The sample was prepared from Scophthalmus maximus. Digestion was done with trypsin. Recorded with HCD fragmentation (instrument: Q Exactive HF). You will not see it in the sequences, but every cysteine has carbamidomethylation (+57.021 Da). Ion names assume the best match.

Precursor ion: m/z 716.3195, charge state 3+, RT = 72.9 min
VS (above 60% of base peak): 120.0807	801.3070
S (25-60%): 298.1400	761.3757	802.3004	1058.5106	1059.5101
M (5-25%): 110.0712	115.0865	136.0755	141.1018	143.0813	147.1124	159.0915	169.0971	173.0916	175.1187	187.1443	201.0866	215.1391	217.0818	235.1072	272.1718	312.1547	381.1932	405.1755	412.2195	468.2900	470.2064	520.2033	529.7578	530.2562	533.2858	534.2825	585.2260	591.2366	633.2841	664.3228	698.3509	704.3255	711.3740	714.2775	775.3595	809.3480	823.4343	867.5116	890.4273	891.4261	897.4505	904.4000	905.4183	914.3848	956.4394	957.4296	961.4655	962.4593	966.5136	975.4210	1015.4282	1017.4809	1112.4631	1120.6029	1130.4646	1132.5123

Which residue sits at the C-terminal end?
That is lysine (K).

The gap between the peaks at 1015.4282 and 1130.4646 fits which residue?
A difference of 115.0364 is observed; it matches aspartate (D), residue mass 115.0269.

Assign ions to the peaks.
115.0865 a2, 120.0807 Imm-F, 136.0755 Imm-Y, 143.0813 b2, 147.1124 y1, 173.0916 internal AE-CO, 187.1443 internal TL-CO, 201.0866 internal AE, 215.1391 internal TL, 217.0818 internal DT, 405.1755 b4, 470.2064 y3, 520.2033 b5, 585.2260 y4, 591.2366 b6, 704.3255 b7, 714.2775 y5, 775.3595 b8, 801.3070 y6, 904.4000 b9, 914.3848 y7, 1015.4282 y8, 1017.4809 b10, 1112.4631 y9-H2O, 1130.4646 y9, 1132.5123 b11

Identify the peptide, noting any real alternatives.
  AAFDDAIAELDTLSEDCYK, very strong